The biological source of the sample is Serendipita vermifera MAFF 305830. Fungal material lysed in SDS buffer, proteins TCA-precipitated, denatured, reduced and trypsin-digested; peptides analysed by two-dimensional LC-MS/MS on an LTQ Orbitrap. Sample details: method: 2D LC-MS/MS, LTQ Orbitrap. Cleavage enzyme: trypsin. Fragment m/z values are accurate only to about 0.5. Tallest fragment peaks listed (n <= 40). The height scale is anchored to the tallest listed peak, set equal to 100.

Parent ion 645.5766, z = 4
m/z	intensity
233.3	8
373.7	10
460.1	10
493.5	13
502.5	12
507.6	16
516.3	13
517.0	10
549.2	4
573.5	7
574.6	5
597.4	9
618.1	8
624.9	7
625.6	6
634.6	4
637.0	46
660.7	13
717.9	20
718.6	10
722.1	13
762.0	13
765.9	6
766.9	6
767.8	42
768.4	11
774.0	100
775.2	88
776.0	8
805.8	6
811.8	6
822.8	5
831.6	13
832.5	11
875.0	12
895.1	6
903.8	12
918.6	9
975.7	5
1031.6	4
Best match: FIRPPYGSINDATATYIQQ(+0.98)THGK (prob. 45%); else FIRPPYGSINDATATYIQ(+0.98)QTHGK (prob. 45%)
The peaks do not settle the modification site.
From protein: Carbohydrate-binding module family 50 protein (M408DRAFT_236138, A0A0C2X035)
Neutral mass: 2578.277 Da
Matched peaks (best match): 975.7 is y8; 624.9 is y11++; 660.7 is y12++; 717.9 is y13++; 875.0 is y16++; 903.8 is y17++; 722.1 is y20+++; 774.0 is y21+++; 918.6 is b8; 460.1 is b8++; 1031.6 is b9; 516.3 is b9++; 573.5 is b10++; 765.9 is y14-H2O++; 233.3 is a2; 831.6 is b7 or y15++